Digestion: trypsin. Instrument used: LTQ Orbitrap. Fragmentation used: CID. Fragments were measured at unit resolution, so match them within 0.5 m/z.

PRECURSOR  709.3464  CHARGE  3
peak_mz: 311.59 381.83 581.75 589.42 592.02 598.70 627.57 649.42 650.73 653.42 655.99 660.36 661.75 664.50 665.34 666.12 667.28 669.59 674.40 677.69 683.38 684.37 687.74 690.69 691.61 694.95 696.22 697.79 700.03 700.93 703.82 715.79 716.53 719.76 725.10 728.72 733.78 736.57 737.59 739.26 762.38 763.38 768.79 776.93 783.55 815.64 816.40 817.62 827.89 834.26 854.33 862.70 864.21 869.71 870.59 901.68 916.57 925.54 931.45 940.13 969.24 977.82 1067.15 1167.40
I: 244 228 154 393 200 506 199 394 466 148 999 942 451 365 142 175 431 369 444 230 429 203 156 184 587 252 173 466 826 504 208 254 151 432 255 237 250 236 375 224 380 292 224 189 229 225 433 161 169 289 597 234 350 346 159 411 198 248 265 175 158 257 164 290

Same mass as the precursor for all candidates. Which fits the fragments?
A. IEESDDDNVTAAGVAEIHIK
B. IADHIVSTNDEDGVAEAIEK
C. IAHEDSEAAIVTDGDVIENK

B, i.e. IADHIVSTNDEDGVAEAIEK.

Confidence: very high
Identified fragments: 589.42 -> y5 | 598.70 -> b11^2+ | 649.42 -> b6 | 655.99 -> b12^2+ | 660.36 -> y6 | 696.22 -> y13^2+ | 725.10 -> b14-H2O^2+ | 733.78 -> b14^2+ | 736.57 -> b7 | 739.26 -> y14^2+ | 816.40 -> y8 | 834.26 -> b16^2+ | 869.71 -> b17^2+ | 931.45 -> y9